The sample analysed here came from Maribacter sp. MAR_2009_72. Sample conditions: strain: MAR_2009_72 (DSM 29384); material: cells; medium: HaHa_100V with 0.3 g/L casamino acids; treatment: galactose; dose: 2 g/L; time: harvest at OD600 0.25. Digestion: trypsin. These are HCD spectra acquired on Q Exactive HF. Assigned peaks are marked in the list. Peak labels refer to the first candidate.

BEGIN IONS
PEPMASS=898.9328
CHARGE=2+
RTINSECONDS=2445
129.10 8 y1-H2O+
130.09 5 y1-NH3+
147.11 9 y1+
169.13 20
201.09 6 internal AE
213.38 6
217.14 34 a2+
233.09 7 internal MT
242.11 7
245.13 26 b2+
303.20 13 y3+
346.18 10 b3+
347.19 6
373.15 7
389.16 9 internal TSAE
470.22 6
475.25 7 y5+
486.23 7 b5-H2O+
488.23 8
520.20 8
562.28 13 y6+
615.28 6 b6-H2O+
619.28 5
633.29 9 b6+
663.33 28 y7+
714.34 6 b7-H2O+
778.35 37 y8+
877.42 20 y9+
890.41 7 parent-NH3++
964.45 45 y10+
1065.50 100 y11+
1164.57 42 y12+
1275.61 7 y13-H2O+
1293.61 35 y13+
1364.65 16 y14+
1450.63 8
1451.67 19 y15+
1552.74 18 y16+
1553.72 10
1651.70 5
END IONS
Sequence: IMTSAEVTSVDTSGDGVK (99%)
Monoisotopic mass: 1795.8510 Da; Intensity explained: 85%; Bond coverage: 14 of 17